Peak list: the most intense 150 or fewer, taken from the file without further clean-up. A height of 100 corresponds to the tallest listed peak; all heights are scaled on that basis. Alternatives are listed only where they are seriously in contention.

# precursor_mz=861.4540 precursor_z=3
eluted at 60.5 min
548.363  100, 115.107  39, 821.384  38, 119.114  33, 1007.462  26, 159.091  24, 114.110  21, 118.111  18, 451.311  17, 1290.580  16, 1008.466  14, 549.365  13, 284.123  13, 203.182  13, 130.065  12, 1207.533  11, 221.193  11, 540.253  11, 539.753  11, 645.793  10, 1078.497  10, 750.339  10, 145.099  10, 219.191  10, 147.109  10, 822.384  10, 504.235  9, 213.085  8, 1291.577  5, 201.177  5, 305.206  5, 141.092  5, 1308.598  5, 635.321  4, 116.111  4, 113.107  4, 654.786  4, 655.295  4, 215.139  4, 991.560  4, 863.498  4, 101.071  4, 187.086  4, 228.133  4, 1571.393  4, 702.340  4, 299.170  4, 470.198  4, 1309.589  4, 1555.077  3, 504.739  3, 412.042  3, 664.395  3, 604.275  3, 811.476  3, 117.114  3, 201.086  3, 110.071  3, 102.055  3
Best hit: (+304.21)-NTDN(+0.98)AWAETIAVQISDPK(+304.21) [highly likely]
Modifications: an iTRAQ 8-plex tag on the N-terminus, deamidation on N4 and an iTRAQ 8-plex tag on K18
Calculated monoisotopic mass: 2581.3485 Da
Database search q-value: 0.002
Neutral mass: 2581.340 Da
Interpreted peaks:
101.071 → imm(Q)
102.055 → imm(E)
113.107 → reporter ion
114.110 → reporter ion
115.107 → reporter ion
116.111 → reporter ion
117.114 → reporter ion
118.111 → reporter ion
119.114 → reporter ion
159.091 → imm(W)
201.086 → AE internal
213.085 → DP internal
228.133 → VQ internal
305.206 → intact tag
451.311 → y1
548.363 → y2
549.365 → y2 M+1
635.321 → b3
750.339 → b4
821.384 → b5
822.384 → b5 M+1
863.498 → y5
991.560 → y6
1007.462 → b6
1008.466 → b6 M+1
1078.497 → b7
1207.533 → b8
1290.580 → b9-H2O
1291.577 → b9-H2O M+1
1308.598 → b9

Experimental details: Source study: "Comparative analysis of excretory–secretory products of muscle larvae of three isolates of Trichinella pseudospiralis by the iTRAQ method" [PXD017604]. The sample material stems from Trichinella pseudospiralis. Recorded for this sample: material: excretory-secretory products of muscle larvae; time: muscle larva stage; isolates mixed: USA, Australia, Russia (2 channels each). Protein digestion was performed with trypsin. The measurements were made on Q Exactive.